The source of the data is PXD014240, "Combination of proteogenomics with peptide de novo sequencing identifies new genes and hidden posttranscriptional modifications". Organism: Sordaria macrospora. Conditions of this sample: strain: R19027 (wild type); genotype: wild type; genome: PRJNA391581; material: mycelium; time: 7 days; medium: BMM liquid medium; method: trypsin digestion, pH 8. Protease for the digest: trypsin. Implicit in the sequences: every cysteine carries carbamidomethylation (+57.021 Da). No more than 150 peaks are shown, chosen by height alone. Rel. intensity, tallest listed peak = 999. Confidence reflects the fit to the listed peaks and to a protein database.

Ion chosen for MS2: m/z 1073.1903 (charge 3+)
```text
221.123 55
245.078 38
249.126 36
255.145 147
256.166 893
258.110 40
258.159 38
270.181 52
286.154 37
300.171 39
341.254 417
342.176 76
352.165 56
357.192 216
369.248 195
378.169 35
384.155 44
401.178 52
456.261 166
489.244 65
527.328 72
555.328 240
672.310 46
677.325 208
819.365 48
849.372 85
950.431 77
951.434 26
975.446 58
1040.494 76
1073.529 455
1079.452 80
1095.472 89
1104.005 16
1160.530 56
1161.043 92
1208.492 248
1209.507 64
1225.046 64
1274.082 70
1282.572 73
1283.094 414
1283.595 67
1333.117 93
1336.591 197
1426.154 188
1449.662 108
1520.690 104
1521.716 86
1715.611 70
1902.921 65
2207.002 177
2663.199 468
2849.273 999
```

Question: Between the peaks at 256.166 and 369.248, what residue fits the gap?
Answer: Observed 113.082, residue mass 113.084, matched to leucine or isoleucine (L/I).

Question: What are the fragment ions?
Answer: internal-DE at 245.078, y2 at 255.145, b3 at 256.166, internal-QE at 258.110, internal-WV-CO at 258.159, internal-VGI at 270.181, internal-WV at 286.154, internal-IW at 300.171, a4 at 341.254, y3 at 342.176, internal-GIW at 357.192, b4 at 369.248, internal-WVD at 401.178, internal-VGIW at 456.261, y4 at 489.244, a5 at 527.328, b5 at 555.328, y6 at 677.325, y8 at 849.372, y9 at 950.431, y9 isotope at 951.434, y18²⁺ at 975.446, y10 at 1079.452, y20-NH3²⁺ at 1095.472, y20²⁺ at 1104.005, y21²⁺ at 1160.530, y11 at 1208.492, y22²⁺ at 1225.046, y23-NH3²⁺ at 1274.082, y23²⁺ at 1282.572, y12 at 1336.591, y13 at 1449.662, y14 at 1520.690, y20 at 2207.002, y24 at 2663.199, y25 at 2849.273

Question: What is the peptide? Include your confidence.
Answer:
1. VVGIWVDELQETEQAALKEETGDSTFSVH (almost certain, 99%)